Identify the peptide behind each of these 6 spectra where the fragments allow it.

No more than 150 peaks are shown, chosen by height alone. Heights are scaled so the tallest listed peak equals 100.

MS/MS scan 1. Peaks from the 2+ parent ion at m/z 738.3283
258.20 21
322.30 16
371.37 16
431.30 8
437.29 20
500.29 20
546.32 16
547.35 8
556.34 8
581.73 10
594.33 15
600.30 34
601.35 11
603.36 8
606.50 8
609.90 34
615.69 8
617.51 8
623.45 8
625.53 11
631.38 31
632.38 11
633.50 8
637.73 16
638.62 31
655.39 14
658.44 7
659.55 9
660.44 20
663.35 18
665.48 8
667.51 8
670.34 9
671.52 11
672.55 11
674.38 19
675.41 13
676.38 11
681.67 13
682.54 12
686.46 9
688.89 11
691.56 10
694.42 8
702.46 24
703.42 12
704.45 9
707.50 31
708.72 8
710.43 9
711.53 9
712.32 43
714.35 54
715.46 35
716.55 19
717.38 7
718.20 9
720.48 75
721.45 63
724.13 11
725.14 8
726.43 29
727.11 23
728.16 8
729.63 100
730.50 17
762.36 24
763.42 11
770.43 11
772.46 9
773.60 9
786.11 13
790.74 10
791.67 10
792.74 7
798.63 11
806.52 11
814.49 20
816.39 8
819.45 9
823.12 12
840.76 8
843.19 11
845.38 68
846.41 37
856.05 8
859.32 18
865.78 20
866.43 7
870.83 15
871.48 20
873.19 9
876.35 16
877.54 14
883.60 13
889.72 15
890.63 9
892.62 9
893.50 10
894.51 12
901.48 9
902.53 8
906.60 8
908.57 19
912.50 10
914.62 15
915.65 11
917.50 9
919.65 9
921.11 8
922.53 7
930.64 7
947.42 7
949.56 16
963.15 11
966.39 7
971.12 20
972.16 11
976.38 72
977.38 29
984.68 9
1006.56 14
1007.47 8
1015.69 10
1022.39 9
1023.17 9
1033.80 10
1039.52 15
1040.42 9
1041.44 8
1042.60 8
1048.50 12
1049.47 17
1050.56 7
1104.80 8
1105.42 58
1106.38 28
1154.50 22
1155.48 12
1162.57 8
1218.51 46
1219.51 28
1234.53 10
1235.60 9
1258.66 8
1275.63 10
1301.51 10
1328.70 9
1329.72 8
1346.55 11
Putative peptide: AWLEMMNYDFR [99%]
Formula: C67H94N16O18S2 | Matched intensity: 36% | Bond coverage: 9 of 10 | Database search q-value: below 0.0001
Fragment annotation:
258.20 b2
322.30 y2
371.37 b3
437.29 y3
500.29 b4
600.30 y4
601.35 y4 isotope
609.90 y9++
631.38 b5
632.38 b5 isotope
714.35 y5
729.63 parent-H2O++
762.36 b6
763.42 b6 isotope
845.38 y6
846.41 y6 isotope
859.32 b7-NH3
876.35 b7
976.38 y7
977.38 y7 isotope
1022.39 b8-NH3
1039.52 b8
1040.42 b8 isotope
1105.42 y8
1106.38 y8 isotope
1154.50 b9
1155.48 b9 isotope
1218.51 y9
1219.51 y9 isotope
1301.51 b10

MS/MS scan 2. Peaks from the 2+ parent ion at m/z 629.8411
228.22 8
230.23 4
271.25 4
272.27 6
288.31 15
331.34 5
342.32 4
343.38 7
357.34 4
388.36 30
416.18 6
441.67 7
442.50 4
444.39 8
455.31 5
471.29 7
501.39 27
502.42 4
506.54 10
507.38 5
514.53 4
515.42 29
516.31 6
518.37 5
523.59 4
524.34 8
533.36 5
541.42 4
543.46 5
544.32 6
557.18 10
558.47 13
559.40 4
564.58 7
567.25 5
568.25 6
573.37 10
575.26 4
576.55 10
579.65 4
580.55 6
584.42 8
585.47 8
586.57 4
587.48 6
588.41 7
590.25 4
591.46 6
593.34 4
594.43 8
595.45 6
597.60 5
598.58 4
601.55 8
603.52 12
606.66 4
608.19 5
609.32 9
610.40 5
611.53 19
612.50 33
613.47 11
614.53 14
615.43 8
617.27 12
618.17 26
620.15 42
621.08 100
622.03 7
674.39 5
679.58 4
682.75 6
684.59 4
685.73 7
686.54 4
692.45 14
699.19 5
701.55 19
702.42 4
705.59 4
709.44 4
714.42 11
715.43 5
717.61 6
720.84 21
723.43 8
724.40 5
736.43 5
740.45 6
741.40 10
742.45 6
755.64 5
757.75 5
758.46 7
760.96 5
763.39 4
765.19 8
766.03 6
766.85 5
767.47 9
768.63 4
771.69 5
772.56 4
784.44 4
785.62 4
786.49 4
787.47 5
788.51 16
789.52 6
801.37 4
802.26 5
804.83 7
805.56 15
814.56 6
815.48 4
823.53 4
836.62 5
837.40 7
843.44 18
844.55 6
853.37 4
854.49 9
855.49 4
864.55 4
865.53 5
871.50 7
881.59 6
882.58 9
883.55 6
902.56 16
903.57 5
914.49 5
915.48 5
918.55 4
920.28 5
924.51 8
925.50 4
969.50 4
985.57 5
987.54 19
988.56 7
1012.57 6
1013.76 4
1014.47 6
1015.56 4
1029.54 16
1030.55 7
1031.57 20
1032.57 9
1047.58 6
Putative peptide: LNENSSILGGVR [99%]
Formula: C52H91N17O19 | Matched intensity: 29% | Bond coverage: 10 of 11 | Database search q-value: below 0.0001
Fragment annotation:
228.22 b2
331.34 y3
357.34 b3
388.36 y4
471.29 b4
501.39 y5
502.42 y5 isotope
558.47 b5
559.40 b5 isotope
573.37 y11++
614.53 y6
621.08 parent-H2O++
701.55 y7
702.42 y7 isotope
740.45 b7-H2O
741.40 b7-NH3
742.45 b7-NH3 isotope
758.46 b7
788.51 y8
789.52 y8 isotope
854.49 b8-NH3
855.49 b8-NH3 isotope
871.50 b8
902.56 y9
903.57 y9 isotope
985.57 b10
1031.57 y10
1032.57 y10 isotope

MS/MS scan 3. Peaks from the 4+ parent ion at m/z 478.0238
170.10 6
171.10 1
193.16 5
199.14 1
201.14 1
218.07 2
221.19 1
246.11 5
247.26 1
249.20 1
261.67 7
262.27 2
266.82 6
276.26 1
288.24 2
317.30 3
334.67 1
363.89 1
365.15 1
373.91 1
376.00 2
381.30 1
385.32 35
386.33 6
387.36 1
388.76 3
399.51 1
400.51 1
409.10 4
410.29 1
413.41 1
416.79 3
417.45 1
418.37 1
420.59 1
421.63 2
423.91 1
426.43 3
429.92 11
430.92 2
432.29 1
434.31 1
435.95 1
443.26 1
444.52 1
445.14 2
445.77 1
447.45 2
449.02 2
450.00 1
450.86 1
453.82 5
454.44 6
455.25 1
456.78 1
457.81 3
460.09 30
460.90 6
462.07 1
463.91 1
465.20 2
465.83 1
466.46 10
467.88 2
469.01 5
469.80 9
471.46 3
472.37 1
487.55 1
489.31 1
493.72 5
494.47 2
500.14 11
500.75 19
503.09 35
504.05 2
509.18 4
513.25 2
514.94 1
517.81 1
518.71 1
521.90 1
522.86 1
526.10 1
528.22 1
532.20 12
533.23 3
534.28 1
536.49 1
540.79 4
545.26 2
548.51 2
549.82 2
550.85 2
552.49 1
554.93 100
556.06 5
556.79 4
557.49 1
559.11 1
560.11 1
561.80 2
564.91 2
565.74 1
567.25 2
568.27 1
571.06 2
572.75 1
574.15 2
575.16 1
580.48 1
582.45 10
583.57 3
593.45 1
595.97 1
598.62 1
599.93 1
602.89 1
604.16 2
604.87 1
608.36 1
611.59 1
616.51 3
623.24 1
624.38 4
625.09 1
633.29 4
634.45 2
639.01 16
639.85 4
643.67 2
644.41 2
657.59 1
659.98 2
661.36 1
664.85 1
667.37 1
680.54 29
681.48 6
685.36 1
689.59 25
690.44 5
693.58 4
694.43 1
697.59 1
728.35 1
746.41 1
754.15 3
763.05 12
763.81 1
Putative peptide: IIKPANHM(ox)IEITFPIR [99%]
Formula: C88H145N23O22S | Matched intensity: 29% | Bond coverage: 4 of 15 | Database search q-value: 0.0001 | Taxon: Magallana gigas
Fragment annotation:
385.32 y3
386.33 y3 isotope
460.09 b12+++
532.20 y4
533.23 y4 isotope
582.45 b10++
633.29 y5
634.45 y5 isotope
639.01 b11++
680.54 b12-H2O++
689.59 b12++
763.05 b13++

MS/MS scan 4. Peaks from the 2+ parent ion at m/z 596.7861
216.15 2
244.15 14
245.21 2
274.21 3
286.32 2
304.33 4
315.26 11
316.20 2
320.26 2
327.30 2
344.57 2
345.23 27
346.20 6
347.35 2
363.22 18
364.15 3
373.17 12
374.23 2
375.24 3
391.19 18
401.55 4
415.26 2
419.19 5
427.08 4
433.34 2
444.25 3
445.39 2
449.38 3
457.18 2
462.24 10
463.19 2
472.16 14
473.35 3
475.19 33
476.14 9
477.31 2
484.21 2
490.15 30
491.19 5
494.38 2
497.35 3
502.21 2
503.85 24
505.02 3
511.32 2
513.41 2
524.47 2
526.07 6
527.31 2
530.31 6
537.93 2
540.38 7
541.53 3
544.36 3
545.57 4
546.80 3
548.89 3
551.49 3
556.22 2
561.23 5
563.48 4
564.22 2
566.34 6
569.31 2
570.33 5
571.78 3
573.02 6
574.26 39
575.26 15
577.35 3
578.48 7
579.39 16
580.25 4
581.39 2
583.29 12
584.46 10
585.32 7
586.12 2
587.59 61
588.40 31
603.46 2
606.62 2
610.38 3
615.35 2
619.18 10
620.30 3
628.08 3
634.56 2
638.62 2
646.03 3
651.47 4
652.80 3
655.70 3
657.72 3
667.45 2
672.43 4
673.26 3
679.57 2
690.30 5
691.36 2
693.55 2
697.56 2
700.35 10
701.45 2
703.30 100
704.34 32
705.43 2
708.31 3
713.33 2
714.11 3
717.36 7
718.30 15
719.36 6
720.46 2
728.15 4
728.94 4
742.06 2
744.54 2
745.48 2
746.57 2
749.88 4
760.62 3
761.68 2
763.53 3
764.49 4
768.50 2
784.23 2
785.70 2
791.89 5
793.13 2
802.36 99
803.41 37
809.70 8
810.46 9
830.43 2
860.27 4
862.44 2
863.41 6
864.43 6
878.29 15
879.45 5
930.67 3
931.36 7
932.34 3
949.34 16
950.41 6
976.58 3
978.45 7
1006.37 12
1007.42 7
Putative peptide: DAGASSSILEDK [80%]
Fragment annotation:
244.15 b3
315.26 b4
373.17 y3-H2O
391.19 y3
475.19 y9++
503.85 y10++
587.59 parent-H2O++
704.34 y6
705.43 y6 isotope
802.36 b9
803.41 b9 isotope
878.29 y8
879.45 y8 isotope
949.34 y9
950.41 y9 isotope
1006.37 y10
1007.42 y10 isotope

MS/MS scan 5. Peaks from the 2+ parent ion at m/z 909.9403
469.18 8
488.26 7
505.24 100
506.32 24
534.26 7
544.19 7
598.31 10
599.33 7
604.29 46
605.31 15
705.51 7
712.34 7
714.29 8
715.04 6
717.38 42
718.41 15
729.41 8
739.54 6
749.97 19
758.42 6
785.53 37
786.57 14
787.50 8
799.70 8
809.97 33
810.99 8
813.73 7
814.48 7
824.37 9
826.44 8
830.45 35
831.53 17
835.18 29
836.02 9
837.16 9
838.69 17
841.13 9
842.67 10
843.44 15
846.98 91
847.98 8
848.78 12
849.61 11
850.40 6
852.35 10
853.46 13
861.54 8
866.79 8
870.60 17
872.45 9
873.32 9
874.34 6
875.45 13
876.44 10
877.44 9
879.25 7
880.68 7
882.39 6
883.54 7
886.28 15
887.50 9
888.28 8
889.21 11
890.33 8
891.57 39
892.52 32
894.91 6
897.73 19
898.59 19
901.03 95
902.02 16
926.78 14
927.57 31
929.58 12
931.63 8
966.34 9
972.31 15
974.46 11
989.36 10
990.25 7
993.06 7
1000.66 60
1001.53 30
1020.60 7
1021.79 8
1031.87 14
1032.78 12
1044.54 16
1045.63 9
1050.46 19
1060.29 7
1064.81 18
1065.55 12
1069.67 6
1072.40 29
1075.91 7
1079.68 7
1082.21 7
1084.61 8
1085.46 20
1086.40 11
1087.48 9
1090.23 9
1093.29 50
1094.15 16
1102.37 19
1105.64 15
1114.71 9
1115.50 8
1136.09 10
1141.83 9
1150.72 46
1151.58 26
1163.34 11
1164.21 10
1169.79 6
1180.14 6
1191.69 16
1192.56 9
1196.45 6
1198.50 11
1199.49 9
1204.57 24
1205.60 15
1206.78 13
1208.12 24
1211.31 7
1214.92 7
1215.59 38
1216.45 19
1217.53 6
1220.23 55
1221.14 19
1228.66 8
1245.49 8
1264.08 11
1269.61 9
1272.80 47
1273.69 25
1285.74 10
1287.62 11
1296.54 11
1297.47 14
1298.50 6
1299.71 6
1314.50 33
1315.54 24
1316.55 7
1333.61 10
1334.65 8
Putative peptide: QDELEC(cam)DVLLVC(cam)IGR [99%]
Formula: C75H127N21O27S2 | Matched intensity: 30% | Bond coverage: 8 of 14 | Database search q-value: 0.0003
Fragment annotation:
469.18 b4-NH3
488.26 y4-NH3
505.24 y4
506.32 y4 isotope
604.29 y5
605.31 y5 isotope
717.38 y6
718.41 y6 isotope
830.45 y7
831.53 y7 isotope
901.03 parent-H2O++
929.58 y8
972.31 b8-NH3
989.36 b8
990.25 b8 isotope
1044.54 y9
1045.63 y9 isotope
1085.46 b9-NH3
1086.40 b9-NH3 isotope
1102.37 b9
1198.50 b10-NH3
1199.49 b10-NH3 isotope
1204.57 y10
1205.60 y10 isotope
1215.59 b10
1216.45 b10 isotope
1296.54 b11-H2O
1314.50 b11
1315.54 b11 isotope
1333.61 y11
1334.65 y11 isotope

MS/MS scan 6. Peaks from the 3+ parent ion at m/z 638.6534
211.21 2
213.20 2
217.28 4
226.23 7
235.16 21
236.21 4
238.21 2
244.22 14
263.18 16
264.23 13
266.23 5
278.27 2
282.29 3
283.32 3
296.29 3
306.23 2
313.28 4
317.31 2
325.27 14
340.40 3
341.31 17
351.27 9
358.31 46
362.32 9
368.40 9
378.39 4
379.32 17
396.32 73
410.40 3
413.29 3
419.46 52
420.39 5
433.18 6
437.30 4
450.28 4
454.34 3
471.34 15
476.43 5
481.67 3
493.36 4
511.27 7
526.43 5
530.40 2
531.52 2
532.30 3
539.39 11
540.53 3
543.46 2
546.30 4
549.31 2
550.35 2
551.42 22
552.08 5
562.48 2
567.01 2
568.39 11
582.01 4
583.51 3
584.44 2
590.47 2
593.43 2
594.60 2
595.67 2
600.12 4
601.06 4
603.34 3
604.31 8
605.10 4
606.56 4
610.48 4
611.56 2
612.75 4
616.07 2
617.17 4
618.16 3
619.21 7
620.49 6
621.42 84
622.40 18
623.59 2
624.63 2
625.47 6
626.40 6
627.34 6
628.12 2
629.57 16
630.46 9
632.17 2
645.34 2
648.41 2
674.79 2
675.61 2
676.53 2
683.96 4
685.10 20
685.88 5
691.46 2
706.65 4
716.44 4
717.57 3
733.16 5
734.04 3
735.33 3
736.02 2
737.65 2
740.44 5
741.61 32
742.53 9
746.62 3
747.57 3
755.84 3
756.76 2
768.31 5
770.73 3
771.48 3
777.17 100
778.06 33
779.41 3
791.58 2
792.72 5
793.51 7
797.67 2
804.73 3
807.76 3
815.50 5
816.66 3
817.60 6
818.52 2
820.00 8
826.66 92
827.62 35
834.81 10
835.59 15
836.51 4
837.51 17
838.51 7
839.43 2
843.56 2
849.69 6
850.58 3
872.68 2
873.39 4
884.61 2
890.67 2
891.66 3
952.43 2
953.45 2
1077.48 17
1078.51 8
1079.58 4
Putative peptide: DFVALC(cam)QKDPDVLHEK [99%]
Formula: C84H132N22O27S | Matched intensity: 36% | Bond coverage: 11 of 15 | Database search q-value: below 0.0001
Fragment annotation:
235.16 a2
263.18 b2
362.32 b3
413.29 y3
419.46 y7++
433.18 b4
526.43 y4
539.39 b9++
546.30 b5
551.42 y14+++
625.47 y5
685.10 y11++
740.44 y6
741.61 y12++
777.17 y13++
820.00 b14++
826.66 y14++
837.51 y7
838.51 y7 isotope
952.43 y8
1077.48 b9
1078.51 b9 isotope

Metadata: Species sampled: Magallana gigas. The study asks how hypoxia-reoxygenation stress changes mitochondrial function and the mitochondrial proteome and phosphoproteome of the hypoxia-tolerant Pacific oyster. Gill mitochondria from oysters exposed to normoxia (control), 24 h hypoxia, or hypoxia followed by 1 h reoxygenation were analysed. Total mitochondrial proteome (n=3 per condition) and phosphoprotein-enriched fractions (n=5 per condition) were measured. The protease used was trypsin. MS2 resolution: low (0.5 m/z tolerance).